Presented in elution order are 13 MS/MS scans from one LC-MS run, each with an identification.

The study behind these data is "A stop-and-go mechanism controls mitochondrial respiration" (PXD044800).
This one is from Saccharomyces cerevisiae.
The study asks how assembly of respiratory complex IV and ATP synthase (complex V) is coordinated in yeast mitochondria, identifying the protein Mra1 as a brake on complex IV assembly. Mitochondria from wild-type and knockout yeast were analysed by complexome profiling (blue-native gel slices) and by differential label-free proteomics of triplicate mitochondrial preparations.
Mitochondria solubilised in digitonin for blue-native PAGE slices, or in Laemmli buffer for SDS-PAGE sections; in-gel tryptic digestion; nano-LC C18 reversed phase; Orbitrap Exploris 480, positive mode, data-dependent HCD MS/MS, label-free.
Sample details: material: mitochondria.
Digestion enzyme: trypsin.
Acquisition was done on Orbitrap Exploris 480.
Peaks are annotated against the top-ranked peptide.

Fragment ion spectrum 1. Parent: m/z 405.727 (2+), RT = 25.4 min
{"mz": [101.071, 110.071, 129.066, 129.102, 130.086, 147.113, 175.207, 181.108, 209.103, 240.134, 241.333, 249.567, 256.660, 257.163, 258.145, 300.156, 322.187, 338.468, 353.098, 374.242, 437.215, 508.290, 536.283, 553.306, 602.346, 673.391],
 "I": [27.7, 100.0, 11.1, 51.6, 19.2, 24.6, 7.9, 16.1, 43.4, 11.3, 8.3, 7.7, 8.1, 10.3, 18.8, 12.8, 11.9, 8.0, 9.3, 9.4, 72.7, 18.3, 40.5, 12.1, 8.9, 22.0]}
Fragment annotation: y1 +K = 147.113, y3 +VQ = 374.242, y5 +LD = 602.346, y6 +A = 673.391, b2 +HA = 209.103, b3 +L = 322.187, b4 +D = 437.215, b5 +V = 536.283, y1-H2O = 129.102, y1-NH3 = 130.086, y2-H2O = 257.163, y2-NH3 = 258.145, a2 = 181.108, a5 = 508.290, internal ALD = 300.156, imm. Q = 101.071, imm. H = 110.071
Sequence: HALDVQK, probability 99%
Chemical formula: C35H59N11O11
Theoretical neutral mass: 809.4396 Da
Matched intensity: 86%
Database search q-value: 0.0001
Taxon: Saccharomyces cerevisiae

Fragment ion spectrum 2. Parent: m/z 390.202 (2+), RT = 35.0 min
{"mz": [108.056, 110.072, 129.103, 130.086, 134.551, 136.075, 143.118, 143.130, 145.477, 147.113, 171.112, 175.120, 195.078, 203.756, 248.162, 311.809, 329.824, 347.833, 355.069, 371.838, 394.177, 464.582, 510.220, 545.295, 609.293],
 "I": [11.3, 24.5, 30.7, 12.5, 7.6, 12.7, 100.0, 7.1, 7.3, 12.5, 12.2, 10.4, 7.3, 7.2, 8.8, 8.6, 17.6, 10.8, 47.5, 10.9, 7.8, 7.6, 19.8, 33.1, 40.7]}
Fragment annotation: y1 +K = 147.113, y2 +T = 248.162, y4 +DM[Oxidation] = 510.220, y5 +V = 609.293, b2 +GI = 171.112, y1-H2O = 129.103, y1-NH3 = 130.086, y5-CH4SO = 545.295, a2 = 143.118
Sequence: GIVDM[Oxidation]TK, probability 98%
Chemical formula: C32H58N8O12S
Theoretical neutral mass: 778.3895 Da
Matched intensity: 57%
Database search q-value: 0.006
Taxon: Saccharomyces cerevisiae

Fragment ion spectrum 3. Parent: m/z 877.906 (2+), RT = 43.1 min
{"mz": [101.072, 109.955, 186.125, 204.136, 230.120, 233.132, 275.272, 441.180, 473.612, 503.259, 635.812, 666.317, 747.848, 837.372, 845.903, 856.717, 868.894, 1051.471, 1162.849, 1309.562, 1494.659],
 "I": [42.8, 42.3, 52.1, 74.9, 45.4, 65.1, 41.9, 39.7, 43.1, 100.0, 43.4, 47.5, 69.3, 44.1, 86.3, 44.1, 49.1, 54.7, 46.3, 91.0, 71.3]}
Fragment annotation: y2 +GK = 204.136, y5 +GQN = 503.259, y6 +Y = 666.317, y9 +EQQ = 1051.471, y13 = 1494.659, y13(2+) = 747.848, b11 = 1309.562, y2-H2O = 186.125, a2 = 233.132, prec-CH4SO(2+) = 845.903, prec-H2O(2+) = 868.894, imm. Q = 101.072
Sequence: M[Oxidation]LGKEEEQQYGQNGK, probability 90%
Chemical formula: C72H115N21O28S
Theoretical neutral mass: 1753.7941 Da
Matched intensity: 67%
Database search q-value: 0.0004
Taxon: Saccharomyces cerevisiae

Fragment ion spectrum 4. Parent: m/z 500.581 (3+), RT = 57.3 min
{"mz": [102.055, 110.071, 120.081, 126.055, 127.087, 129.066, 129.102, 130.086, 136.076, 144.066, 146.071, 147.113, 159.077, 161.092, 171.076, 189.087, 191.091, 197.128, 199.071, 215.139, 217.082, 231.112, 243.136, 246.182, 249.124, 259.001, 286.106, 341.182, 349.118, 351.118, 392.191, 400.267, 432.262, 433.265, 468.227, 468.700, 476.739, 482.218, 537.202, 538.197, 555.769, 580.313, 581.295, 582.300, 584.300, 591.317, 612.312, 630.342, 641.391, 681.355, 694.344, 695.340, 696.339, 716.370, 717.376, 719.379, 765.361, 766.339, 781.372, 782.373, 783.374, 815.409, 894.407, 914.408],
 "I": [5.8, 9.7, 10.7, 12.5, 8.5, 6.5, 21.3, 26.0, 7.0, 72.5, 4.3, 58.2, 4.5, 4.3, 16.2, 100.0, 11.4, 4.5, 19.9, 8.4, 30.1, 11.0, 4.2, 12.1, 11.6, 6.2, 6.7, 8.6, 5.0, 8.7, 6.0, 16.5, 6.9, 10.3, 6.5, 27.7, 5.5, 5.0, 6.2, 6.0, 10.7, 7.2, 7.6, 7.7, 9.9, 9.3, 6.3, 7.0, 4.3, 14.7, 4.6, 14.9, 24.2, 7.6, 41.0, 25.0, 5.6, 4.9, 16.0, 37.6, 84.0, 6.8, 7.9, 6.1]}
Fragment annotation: y1 +K = 147.113, y3(2+) +M[Oxidation]S = 191.091, y5 +PL = 591.317, y7 +SH = 815.409, y8(2+) +H = 476.739, y10(2+) +GT = 555.769, y11(2+) +L = 612.312, y1-H2O = 129.102, y1-NH3 = 130.086, y8-NH3(2+) = 468.227, y11-CH4SO(2+) = 580.313, a1 = 102.055, a2 = 249.124, imm. H = 110.071, imm. F = 120.081
Sequence: EFLGTHSHPLM[Oxidation]SK, probability 99%
Chemical formula: C66H102N18O20S
Theoretical neutral mass: 1498.7238 Da
Matched intensity: 21%
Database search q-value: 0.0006
Taxon: Saccharomyces cerevisiae

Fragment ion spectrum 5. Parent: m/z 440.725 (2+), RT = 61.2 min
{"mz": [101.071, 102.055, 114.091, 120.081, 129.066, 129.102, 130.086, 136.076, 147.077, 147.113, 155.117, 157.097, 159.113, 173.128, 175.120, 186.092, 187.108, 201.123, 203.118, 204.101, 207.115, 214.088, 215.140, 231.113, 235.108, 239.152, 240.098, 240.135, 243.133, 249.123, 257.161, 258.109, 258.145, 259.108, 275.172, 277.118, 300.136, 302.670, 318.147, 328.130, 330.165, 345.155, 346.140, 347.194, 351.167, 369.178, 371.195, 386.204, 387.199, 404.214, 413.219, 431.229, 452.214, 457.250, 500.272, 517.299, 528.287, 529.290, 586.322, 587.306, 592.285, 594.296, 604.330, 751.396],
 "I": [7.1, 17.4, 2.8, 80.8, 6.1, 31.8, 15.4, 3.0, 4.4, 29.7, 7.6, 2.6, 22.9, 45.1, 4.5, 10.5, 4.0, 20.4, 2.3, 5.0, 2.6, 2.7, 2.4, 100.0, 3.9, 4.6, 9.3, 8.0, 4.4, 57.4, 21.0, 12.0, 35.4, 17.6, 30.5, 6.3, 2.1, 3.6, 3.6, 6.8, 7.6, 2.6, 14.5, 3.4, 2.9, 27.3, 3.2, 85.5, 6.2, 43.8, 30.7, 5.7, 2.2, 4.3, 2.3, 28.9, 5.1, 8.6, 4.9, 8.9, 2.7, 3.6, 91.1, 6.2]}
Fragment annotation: y1 +K = 147.113, y2 +Q = 275.172, y3 +E = 404.214, y4 +I = 517.299, y5 +S = 604.330, y5(2+) = 302.670, y6 +F = 751.396, b2 +EF = 277.118, y1-H2O = 129.102, y1-NH3 = 130.086, y2-H2O = 257.161, y2-NH3 = 258.145, y3-H2O = 386.204, y4-NH3 = 500.272, y5-H2O = 586.322, y5-NH3 = 587.306, b2-H2O = 259.108, b3-H2O = 346.140, a1 = 102.055, a2 = 249.123, internal SI-CO = 173.128, internal SI = 201.123, internal FS-CO = 207.115, internal IE-CO = 215.140, internal FS = 235.108, internal EQ-H2O = 240.098, internal IE = 243.133, internal EQ = 258.109, internal SIE = 330.165, internal IEQ = 371.195, imm. Q = 101.071, imm. F = 120.081
Sequence: EFSIEQK, probability 99%
Chemical formula: C39H61N9O14
Theoretical neutral mass: 879.4338 Da
Matched intensity: 71%
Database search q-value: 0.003
Taxon: Saccharomyces cerevisiae

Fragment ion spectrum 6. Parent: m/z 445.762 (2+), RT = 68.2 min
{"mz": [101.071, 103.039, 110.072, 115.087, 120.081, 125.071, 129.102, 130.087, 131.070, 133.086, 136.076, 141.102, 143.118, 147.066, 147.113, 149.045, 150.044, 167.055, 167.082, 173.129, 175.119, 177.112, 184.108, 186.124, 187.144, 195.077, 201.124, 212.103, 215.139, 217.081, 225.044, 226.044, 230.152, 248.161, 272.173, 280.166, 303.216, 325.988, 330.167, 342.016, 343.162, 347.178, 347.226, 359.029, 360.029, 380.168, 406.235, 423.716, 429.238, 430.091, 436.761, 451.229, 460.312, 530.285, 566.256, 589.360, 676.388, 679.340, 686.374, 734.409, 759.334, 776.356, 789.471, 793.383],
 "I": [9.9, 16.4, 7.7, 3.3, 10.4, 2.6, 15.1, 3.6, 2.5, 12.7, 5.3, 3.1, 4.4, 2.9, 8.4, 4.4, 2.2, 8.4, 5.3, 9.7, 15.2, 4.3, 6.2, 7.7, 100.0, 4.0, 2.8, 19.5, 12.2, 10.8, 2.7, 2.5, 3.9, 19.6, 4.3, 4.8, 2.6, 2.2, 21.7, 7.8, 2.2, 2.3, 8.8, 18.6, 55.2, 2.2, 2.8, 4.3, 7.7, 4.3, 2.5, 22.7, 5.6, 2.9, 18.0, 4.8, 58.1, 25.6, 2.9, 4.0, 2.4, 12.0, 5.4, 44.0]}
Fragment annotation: y1 +K = 147.113, y2 +T = 248.161, y3 +V = 347.226, y4 +L = 460.312, y5 +E = 589.360, y6 +S = 676.388, y7 +L = 789.471, b2 +TL = 215.139, y1-H2O = 129.102, y1-NH3 = 130.087, y2-H2O = 230.152, a2 = 187.144, prec-H2O(2+) = 436.761, internal LSE = 330.167, internal SELV = 429.238
Sequence: TLSELVTK, probability 99%
Chemical formula: C39H71N9O14
Theoretical neutral mass: 889.5120 Da
Matched intensity: 39%
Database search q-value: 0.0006
Taxon: Saccharomyces cerevisiae

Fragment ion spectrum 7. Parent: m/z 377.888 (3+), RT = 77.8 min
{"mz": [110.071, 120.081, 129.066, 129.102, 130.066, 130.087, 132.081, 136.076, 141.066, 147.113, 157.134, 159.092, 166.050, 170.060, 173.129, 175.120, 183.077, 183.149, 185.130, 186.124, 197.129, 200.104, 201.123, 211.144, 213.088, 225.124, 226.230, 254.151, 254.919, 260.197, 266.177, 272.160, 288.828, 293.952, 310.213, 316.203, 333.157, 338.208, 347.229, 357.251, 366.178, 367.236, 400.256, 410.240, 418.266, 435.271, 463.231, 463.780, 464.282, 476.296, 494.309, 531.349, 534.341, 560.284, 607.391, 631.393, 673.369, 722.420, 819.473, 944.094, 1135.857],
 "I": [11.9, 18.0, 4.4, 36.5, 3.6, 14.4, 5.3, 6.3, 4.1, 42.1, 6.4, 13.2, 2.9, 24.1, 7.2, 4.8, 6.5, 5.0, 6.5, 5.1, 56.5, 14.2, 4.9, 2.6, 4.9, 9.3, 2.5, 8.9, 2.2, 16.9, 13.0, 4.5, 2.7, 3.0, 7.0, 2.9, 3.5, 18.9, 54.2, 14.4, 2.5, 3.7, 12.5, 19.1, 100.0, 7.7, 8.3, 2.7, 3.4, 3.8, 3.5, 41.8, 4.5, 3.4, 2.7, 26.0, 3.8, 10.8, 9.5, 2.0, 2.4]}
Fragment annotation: y1 +K = 147.113, y2 +I = 260.197, y3 +P = 357.251, y4 +H = 494.309, y5 +I = 607.391, y6 +D = 722.420, y7 +P = 819.473, b2 +AQ = 200.104, b4 +LP = 410.240, y1-H2O = 129.102, y1-NH3 = 130.087, y4-H2O = 476.296, b2-NH3 = 183.077, internal DIH = 366.178, internal PDIH = 463.231, internal PDIHP = 560.284, internal PDIHPI = 673.369, imm. H = 110.071
Sequence: AQLPDIHPIK, probability 99%
Chemical formula: C52H86N14O14
Theoretical neutral mass: 1130.6448 Da
Matched intensity: 30%
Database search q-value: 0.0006
Taxon: Saccharomyces cerevisiae

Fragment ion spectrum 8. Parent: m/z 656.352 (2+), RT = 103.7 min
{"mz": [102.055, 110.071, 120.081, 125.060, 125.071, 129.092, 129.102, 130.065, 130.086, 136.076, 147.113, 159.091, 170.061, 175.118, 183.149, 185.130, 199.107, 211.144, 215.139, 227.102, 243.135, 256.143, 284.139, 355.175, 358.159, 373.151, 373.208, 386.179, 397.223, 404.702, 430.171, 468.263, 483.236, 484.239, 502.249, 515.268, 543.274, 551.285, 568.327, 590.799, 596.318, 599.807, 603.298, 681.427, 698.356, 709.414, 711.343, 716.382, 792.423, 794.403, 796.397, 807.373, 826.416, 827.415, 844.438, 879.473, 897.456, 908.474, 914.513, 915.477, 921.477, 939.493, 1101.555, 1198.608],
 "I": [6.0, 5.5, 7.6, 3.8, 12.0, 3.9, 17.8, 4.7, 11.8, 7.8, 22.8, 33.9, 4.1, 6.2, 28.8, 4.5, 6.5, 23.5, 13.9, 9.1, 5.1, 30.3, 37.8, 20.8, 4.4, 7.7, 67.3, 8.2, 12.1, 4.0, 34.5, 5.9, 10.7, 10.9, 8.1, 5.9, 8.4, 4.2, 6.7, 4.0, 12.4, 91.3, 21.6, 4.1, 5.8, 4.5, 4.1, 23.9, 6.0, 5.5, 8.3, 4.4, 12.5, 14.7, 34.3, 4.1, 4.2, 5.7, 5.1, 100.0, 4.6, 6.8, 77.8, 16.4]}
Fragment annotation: y1 +K = 147.113, y3 +PE = 373.208, y4 +E = 502.249, y5 +T = 603.298, y6 +L = 716.382, y7 +Q = 844.438, y8 +A = 915.477, y9 +W = 1101.555, y9(2+) = 551.285, y10 +P = 1198.608, y10(2+) = 599.807, b2 +LP = 211.144, b3 +W = 397.223, b4 +A = 468.263, b5 +Q = 596.318, b8 +LTE = 939.493, y1-H2O = 129.102, y1-NH3 = 130.086, y4-H2O = 484.239, y7-NH3 = 827.415, y10-H2O(2+) = 590.799, b8-H2O = 921.477, a2 = 183.149, a5 = 568.327, internal EP-CO = 199.107, internal LT = 215.139, internal EP = 227.102, internal PW-CO = 256.143, internal PW = 284.139, internal PWA = 355.175, internal WAQ = 386.179, internal PWAQ = 483.236, imm. E = 102.055, imm. W = 159.091
Sequence: LPWAQLTEPEK, probability 99%
Chemical formula: C61H94N14O18
Theoretical neutral mass: 1310.6871 Da
Matched intensity: 80%
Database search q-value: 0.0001
Taxon: Saccharomyces cerevisiae

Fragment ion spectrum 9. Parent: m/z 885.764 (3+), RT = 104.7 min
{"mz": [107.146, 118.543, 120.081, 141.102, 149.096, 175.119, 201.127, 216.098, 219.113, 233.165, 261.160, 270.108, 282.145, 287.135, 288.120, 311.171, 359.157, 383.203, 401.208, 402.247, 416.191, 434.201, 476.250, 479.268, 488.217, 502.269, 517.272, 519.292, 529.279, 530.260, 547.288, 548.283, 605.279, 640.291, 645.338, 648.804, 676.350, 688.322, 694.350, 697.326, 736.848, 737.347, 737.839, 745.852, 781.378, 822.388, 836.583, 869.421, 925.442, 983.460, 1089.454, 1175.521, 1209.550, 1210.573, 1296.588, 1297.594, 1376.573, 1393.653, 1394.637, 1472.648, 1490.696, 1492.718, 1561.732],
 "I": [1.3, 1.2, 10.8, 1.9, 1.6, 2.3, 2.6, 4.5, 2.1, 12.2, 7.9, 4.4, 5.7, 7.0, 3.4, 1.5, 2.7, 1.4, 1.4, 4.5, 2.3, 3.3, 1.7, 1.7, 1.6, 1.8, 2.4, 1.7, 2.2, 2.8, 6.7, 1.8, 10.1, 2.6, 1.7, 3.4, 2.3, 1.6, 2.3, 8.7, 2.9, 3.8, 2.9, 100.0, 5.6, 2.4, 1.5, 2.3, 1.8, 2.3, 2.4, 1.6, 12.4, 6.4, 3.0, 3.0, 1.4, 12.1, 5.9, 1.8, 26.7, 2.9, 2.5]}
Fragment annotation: y1 +R = 175.119, y3 +NL = 402.247, y4 +D = 517.272, y5 +Q = 645.338, y7 +SH = 869.421, y8 +N = 983.460, y10 +PE = 1209.550, y10(2+) = 605.279, y11 +S = 1296.588, y11(2+) = 648.804, y12 +P = 1393.653, y12(2+) = 697.326, y13 +P = 1490.696, y13(2+) = 745.852, y14 +A = 1561.732, y14(2+) = 781.378, b2 +FL = 261.160, b4 +SQ = 476.250, b5 +A = 547.288, b6 +F = 694.350, y11-NH3(2+) = 640.291, y12-H2O(2+) = 688.322, y13-H2O(2+) = 736.848, y13-NH3(2+) = 737.347, b5-H2O = 529.279, b5-NH3 = 530.260, b6-H2O = 676.350, b22-H2O(2+) = 1175.521, a2 = 233.165, a5 = 519.292, internal SQ = 216.098, internal AF = 219.113, internal DTA-H2O = 270.108, internal PPS = 282.145, internal SQA = 287.135, internal DTA = 288.120, internal DTAA = 359.157, internal SQAF = 434.201, imm. F = 120.081, y11 isotope = 1297.594
Sequence: FLSQAFIDTAAPPSPENSHQDNLR, probability 99%
Chemical formula: C116H175N33O39
Theoretical neutral mass: 2654.2725 Da
Matched intensity: 85%
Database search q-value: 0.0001
Taxon: Saccharomyces cerevisiae

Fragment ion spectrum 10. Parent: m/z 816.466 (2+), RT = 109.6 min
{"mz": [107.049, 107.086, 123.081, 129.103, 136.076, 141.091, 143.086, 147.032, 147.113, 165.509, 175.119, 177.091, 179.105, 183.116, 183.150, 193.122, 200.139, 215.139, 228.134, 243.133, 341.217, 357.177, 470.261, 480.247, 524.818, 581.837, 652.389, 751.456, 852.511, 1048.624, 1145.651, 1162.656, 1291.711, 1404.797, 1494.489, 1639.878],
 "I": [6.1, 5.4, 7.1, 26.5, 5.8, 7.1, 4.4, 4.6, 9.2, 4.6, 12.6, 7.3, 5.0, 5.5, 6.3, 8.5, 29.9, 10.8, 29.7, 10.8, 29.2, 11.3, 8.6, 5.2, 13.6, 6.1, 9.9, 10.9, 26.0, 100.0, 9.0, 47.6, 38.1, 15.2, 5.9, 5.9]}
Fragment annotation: y1 +R = 175.119, y5 = 652.389, y6 +V = 751.456, y7 +T = 852.511, y9 +PV = 1048.624, y9(2+) = 524.818, y10(2+) +N = 581.837, y11 +E = 1291.711, y12 +L = 1404.797, b2 +NL = 228.134, b3 +L = 341.217, b4 +E = 470.261, y10-NH3 = 1145.651, a2 = 200.139, internal LE-CO = 215.139, internal LE = 243.133, internal LEN = 357.177
Sequence: NLLENPVTVQLVHR, probability 99%
Chemical formula: C72H122N22O21
Theoretical neutral mass: 1630.9155 Da
Matched intensity: 68%
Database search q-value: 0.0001
Taxon: Saccharomyces cerevisiae

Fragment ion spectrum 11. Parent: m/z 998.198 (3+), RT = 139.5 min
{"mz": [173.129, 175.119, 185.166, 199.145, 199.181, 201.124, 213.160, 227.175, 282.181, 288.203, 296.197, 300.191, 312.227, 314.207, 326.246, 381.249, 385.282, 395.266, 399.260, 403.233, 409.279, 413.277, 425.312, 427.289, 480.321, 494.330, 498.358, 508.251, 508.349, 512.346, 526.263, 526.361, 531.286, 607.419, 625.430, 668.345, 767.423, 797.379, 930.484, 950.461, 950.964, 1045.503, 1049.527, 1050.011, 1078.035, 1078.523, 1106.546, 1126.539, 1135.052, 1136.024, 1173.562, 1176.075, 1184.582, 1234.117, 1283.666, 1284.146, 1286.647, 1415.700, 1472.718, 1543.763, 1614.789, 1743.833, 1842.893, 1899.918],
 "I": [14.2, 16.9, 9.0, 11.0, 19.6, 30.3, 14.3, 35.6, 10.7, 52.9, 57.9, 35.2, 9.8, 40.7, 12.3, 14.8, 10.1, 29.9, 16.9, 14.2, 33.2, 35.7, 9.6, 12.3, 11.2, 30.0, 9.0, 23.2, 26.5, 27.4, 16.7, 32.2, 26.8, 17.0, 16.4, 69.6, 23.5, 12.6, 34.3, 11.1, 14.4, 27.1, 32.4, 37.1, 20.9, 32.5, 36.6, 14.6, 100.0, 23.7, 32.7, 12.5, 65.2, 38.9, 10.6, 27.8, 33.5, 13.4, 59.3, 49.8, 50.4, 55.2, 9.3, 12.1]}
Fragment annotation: y1 +R = 175.119, y2 +L = 288.203, y3 +D = 403.233, y4 +Q = 531.286, y5 +H = 668.345, y6 +V = 767.423, y7 +Y = 930.484, y8 +D = 1045.503, y9 +Q = 1173.562, y10 +L = 1286.647, y11 +E = 1415.700, y12 +G = 1472.718, y13 +A = 1543.763, y14 +A = 1614.789, y15 +E = 1743.833, y16 +V = 1842.893, y17 +G = 1899.918, y17(2+) = 950.461, y19(2+) +PT = 1049.527, y20(2+) +G = 1078.035, y21(2+) +G = 1106.546, y22(2+) +G = 1135.052, y23(2+) +V = 1184.582, y24(2+) +V = 1234.117, y25(2+) +V = 1283.666, b2 +LL = 227.175, b3 +S = 314.207, b4 +I = 427.289, b5 +V = 526.361, b6 +V = 625.430, y22-NH3(2+) = 1126.539, y23-NH3(2+) = 1176.075, b3-H2O = 296.197, b4-H2O = 409.279, b5-H2O = 508.349, b6-H2O = 607.419, a2 = 199.181, internal LS-CO = 173.129, internal IV-CO = 185.166, internal VV = 199.145, internal LS = 201.124, internal IV = 213.160, internal SIV-H2O = 282.181, internal SIV = 300.191, internal IVV = 312.227, internal SIVV = 399.260, internal LSIV = 413.277, y17(2+) isotope = 950.964
Sequence: LLSIVVVGGGPTGVEAAGELQDYVHQDLR, probability 99%
Chemical formula: C132H214N36O43
Theoretical neutral mass: 2991.5665 Da
Matched intensity: 81%
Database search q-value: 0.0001
Taxon: Saccharomyces cerevisiae

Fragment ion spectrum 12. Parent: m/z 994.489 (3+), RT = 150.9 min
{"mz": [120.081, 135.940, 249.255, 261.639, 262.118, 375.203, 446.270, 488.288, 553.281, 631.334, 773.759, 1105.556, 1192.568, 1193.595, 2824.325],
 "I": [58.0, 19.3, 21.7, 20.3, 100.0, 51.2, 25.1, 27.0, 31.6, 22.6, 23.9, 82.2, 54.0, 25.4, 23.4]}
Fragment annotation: y6 = 631.334, y10 = 1105.556, y10(2+) = 553.281, b2 +FN = 262.118, b3 +I = 375.203, b4 +L = 488.288, imm. F = 120.081
Sequence: FNILLDDVSITYM[Oxidation]TFSPEFTNAVEAK, probability 90%
Chemical formula: C136H205N29O44S
Theoretical neutral mass: 2980.4416 Da
Matched intensity: 64%
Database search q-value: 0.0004
Taxon: Saccharomyces cerevisiae

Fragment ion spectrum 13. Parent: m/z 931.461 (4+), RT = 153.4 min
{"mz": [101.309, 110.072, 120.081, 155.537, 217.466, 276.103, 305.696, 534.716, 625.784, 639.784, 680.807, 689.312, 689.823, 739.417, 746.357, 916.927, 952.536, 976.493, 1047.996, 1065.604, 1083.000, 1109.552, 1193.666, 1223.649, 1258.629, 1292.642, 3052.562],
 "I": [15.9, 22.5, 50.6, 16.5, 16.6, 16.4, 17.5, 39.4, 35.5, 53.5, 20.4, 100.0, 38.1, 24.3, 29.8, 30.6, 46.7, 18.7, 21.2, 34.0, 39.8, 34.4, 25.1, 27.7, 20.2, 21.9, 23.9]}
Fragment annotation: y6 = 739.417, y9 +GGV = 952.536, y10 +I = 1065.604, y12 +GA = 1193.666, b9(2+) = 534.716, b11(2+) +PI = 639.784, b12(2+) +V = 689.312, b16(2+) = 916.927, b20(2+) = 1083.000, b12-NH3(2+) = 680.807, imm. H = 110.072, imm. F = 120.081
Sequence: [Acetyl]-SADHSRDPC[Carbamidomethyl]PIVILNDFGGAFAM[Oxidation]GAIGGVVWHGIK, probability 90%
Chemical formula: C166H252N46O48S2
Theoretical neutral mass: 3721.8134 Da
Matched intensity: 58%
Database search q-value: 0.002
Taxon: Saccharomyces cerevisiae